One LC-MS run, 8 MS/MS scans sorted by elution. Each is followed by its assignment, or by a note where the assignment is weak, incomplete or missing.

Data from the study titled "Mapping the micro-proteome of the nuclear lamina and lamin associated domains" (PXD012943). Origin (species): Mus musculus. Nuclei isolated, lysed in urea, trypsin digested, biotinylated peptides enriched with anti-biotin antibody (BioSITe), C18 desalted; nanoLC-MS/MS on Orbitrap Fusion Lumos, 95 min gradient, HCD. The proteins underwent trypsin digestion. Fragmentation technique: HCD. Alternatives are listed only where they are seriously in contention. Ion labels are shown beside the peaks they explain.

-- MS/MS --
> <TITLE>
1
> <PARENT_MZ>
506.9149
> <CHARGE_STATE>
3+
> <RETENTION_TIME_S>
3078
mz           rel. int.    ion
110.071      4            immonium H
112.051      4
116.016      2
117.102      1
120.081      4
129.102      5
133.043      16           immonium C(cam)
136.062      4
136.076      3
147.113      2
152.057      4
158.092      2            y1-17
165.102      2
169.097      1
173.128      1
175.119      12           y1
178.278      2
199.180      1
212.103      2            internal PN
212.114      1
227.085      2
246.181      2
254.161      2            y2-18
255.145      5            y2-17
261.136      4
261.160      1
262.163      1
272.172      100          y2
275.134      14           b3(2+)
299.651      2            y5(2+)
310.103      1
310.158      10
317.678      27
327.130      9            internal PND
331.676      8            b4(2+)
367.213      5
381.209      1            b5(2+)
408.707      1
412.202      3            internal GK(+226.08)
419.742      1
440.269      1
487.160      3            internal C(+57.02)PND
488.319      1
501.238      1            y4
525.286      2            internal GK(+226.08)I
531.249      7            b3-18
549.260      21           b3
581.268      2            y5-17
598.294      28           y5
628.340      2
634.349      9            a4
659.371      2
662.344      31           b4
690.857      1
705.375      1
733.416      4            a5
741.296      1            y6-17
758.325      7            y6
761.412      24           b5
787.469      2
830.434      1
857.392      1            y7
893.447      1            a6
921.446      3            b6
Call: HGK(+226.08)IVC(+57.02)PNDPR - 90%

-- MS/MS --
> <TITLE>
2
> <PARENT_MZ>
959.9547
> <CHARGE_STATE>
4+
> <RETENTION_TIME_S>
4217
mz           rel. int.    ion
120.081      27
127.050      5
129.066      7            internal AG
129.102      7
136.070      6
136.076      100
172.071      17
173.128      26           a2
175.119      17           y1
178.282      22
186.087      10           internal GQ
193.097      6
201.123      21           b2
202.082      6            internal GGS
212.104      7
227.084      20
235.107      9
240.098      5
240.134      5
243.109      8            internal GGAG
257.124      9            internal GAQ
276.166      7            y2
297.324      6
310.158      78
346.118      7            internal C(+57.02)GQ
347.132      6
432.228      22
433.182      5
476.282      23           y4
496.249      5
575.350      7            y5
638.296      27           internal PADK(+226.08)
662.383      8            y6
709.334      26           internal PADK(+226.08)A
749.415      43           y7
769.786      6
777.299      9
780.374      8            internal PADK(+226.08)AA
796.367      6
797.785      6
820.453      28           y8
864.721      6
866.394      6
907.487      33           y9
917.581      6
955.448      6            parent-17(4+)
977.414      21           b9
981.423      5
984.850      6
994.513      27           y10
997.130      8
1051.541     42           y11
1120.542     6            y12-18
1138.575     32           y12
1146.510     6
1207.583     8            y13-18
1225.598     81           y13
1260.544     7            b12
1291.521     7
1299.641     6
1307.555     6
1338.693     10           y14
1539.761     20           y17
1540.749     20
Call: TVLC(+57.02)GTC(+57.02)GQPADK(+226.08)AAGGAGAQVGGSISSGSSASSVTVTR isolated at M+1 - 35%

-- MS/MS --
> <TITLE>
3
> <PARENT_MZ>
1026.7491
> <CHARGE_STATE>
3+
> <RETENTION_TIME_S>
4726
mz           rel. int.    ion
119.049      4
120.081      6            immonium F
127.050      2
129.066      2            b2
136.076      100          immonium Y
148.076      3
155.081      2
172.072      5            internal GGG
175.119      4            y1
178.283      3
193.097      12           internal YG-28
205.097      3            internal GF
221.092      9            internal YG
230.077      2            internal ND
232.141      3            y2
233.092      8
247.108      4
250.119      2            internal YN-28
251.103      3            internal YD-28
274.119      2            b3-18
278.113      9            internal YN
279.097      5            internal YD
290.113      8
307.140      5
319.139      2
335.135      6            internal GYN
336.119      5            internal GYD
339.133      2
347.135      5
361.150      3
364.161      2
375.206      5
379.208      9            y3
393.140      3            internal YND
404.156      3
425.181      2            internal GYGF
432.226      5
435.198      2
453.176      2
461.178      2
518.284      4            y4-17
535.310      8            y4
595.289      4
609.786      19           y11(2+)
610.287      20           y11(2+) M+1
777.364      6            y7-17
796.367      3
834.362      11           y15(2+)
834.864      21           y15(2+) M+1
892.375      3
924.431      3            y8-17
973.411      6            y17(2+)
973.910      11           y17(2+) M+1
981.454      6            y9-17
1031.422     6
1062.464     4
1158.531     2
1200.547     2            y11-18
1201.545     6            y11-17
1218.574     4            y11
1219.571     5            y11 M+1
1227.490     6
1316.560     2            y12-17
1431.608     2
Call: GAYGGGYGGYDDYN(+0.98)GYNDGYGFGSDRFGR - 75%; or GAYGGGYGGYDDYNGYN(+0.98)DGYGFGSDRFGR - 10%
Too few site-determining ions to place the modification firmly.

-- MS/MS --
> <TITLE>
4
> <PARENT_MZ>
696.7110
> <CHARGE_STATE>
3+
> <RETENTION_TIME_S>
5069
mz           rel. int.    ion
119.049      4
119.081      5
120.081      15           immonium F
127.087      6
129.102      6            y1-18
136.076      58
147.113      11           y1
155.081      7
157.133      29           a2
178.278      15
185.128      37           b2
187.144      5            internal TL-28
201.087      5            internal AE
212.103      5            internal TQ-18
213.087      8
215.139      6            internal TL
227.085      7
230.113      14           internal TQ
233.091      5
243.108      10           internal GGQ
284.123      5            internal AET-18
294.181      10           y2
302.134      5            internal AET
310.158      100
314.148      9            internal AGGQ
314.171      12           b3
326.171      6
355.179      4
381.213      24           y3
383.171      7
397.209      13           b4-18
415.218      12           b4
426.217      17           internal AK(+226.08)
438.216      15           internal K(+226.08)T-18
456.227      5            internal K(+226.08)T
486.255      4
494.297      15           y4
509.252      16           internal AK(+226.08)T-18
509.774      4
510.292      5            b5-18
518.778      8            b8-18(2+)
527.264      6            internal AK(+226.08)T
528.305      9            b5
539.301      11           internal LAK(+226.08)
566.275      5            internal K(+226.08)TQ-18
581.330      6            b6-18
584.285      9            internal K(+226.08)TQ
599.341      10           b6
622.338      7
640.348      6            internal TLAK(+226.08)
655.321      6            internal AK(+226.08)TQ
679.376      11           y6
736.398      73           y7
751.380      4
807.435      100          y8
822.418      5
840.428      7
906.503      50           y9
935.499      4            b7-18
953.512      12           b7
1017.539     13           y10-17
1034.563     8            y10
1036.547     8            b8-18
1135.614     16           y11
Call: LAETLAK(+226.08)TQVAGGQLSFK - 90%

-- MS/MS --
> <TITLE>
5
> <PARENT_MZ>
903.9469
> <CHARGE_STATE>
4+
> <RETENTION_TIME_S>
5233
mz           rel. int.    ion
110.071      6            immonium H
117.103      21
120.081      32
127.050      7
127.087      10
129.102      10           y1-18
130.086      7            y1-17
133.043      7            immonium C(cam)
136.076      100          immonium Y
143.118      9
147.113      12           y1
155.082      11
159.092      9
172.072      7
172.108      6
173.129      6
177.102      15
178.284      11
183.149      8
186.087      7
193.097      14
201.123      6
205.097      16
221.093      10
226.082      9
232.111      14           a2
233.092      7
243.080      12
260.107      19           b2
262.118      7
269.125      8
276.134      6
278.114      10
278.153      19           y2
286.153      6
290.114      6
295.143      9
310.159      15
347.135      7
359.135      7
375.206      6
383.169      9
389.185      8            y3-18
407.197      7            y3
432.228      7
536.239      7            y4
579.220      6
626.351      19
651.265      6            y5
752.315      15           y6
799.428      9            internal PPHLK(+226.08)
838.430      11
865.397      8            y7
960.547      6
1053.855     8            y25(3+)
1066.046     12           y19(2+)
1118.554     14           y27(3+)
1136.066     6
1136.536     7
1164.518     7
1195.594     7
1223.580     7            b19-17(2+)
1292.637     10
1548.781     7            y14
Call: VC(+57.02)PPHLK(+226.08)TC(+57.02)YPLESRPTLSLATITDEEMK - 25%

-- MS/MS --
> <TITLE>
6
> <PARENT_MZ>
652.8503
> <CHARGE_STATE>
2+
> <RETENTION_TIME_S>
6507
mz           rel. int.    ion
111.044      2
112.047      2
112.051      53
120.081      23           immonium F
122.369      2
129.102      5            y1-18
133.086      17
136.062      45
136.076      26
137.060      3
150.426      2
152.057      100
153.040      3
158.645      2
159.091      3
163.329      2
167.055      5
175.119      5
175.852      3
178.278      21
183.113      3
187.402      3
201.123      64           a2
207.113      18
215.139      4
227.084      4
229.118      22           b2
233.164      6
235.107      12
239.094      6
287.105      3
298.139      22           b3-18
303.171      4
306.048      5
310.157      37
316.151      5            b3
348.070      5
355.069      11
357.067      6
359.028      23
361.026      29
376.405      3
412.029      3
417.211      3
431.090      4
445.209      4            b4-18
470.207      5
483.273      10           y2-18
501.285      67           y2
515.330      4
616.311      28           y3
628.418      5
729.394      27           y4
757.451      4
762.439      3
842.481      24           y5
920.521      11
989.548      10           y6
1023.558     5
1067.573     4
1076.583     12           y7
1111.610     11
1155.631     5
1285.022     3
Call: DLSFLLDK(+226.08)K - 90%

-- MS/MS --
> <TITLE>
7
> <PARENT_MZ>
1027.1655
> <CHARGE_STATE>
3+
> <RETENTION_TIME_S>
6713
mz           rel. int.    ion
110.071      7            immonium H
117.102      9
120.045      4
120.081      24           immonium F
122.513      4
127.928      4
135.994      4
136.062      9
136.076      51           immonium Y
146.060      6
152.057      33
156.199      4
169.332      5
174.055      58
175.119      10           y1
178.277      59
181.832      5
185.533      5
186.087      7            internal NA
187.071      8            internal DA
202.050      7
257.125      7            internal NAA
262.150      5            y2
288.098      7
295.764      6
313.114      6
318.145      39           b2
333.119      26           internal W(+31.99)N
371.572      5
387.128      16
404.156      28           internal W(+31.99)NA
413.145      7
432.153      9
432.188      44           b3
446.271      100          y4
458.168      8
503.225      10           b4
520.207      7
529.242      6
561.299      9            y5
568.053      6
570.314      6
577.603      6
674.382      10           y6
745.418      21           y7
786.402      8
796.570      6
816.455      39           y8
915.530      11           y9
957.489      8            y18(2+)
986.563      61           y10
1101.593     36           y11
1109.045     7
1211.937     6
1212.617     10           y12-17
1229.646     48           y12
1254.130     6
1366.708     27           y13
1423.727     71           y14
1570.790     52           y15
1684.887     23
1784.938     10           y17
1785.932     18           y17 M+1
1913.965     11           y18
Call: VW(+31.99)NAAENSYVETLFGHQDAVAALDALSR - 90%

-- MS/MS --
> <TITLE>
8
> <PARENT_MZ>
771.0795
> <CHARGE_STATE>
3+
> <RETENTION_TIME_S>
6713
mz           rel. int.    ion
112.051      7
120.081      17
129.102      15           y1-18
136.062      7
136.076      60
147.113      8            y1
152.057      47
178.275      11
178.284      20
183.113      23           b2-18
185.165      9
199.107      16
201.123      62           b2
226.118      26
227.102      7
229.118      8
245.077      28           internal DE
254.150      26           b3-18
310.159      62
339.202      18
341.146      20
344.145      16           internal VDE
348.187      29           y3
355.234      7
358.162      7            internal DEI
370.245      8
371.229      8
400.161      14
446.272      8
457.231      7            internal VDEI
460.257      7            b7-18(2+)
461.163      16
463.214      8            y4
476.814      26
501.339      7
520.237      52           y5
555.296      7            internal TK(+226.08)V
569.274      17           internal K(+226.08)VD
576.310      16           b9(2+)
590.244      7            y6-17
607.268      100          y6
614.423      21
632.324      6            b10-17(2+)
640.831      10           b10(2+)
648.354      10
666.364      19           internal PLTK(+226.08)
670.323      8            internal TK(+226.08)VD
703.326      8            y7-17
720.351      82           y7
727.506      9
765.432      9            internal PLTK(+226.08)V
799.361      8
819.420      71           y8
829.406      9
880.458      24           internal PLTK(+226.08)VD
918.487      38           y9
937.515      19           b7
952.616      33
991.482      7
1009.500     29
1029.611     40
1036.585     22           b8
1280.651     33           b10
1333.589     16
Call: ISAPLTK(+226.08)VDEIVVLSGDNSK - 85%